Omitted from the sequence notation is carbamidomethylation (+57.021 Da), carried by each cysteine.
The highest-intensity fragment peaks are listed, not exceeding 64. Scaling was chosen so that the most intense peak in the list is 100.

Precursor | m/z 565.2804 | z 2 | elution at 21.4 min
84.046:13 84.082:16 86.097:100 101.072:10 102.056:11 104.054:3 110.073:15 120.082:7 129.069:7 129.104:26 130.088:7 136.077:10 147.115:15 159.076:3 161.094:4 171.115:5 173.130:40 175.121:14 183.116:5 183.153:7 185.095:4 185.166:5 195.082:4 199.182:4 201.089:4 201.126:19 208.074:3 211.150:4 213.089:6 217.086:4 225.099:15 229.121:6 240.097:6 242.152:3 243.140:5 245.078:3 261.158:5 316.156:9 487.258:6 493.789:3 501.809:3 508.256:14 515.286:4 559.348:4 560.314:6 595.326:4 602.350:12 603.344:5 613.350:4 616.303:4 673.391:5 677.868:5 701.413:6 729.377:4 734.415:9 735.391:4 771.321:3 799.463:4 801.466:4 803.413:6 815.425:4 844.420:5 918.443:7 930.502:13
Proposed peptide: GDIDIEGPEGK
Reliability: very likely
Alternatives: -
Modified residues: none
Elemental formula: C47H76N12O20
Precursor mass error: +14.5 ppm
Share of listed intensity explained: 37%
Cleavages seen: 4 of 10
Source protein: Neuroblast differentiation-associated protein AHNAK (AHNAK, Q09666)
Protein positions: 1625-1635
Protein's organism: Homo sapiens
Measured neutral mass: 1128.546 Da
Peptide ends: one end was not made by the enzyme
Identified fragments:
- y1+, 147.115
- y5+, 487.258
- y6+, 616.303
- y8+, 844.420
- y1-H2O+, 129.104
- y1-NH3+, 130.088
- y3-NH3+, 316.156
- immonium E-H2O, 84.046
- immonium K-NH3, 84.082
- immonium L/I, 86.097
- immonium E, 102.056

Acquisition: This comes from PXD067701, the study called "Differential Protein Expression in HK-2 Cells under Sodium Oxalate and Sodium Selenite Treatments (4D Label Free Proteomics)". Sample organism: Homo sapiens. Recorded for this sample: strain: HK-2; material: cells; treatment: sodium oxalate. Proteins were proteolysed with trypsin. Note that the data were acquired on Q Exactive with HCD fragmentation.